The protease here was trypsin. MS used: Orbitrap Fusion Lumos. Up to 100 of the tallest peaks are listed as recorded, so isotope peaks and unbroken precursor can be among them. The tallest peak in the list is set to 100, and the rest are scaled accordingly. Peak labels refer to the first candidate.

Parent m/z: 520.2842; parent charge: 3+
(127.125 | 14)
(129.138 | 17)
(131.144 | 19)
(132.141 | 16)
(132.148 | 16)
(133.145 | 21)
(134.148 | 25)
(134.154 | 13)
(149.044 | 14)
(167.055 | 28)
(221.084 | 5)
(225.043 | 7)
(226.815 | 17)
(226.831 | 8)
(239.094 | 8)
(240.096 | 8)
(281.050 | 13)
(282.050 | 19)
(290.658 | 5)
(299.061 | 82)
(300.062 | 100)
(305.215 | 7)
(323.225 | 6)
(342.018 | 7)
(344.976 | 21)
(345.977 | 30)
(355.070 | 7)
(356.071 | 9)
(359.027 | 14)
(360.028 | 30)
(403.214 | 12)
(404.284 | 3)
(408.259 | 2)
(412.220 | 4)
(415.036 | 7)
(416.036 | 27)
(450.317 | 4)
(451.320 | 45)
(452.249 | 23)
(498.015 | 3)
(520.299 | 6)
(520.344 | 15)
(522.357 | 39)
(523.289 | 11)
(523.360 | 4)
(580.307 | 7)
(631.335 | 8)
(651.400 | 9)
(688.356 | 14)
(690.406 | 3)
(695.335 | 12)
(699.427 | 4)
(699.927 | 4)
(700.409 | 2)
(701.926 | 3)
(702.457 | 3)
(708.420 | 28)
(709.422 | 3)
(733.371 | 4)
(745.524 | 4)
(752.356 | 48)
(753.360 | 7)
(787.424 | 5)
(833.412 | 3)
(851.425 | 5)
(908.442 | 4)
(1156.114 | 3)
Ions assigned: 451.320 (y1+ +K(tmtpro)), 522.357 (y2+ +A), 651.400 (y3+ +E), 708.420 (y4+ +G), 452.249 (b1+ +(tmtpro)-M(ox)), 523.289 (b2+ +A), 580.307 (b3+ +G), 695.335 (b4+ +D), 752.356 (b5+ +G), 851.425 (b6+ +V), 908.442 (b7+ +G), 690.406 (y4-H2O+), 631.335 (b4-CH4SO+), 688.356 (b5-CH4SO+), 787.424 (b6-CH4SO+), 833.412 (b6-H2O+), 305.215 (tag ion), 127.125 (reporter), 129.138 (reporter), 131.144 (reporter), 132.141 (reporter), 132.148 (reporter), 133.145 (reporter), 134.148 (reporter), 134.154 (reporter), 523.360 (y2+ iso1), 709.422 (y4+ iso1), 753.360 (b5+ iso1)
Match: (tmtpro)-M(ox)AGDGVGEAK(tmtpro)
Conf.: 0.99
Modifications: a TMTpro tag on the N-terminus, oxidation on M1 and a TMTpro tag on K10; Calculated monoisotopic mass: 1557.8318 Da; Mass error: -0.7 ppm; Intensity explained: 44%; Cleavages seen: 9 of 9; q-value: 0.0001; Precursor neutral mass: 1557.831 Da; Order taken from the database: none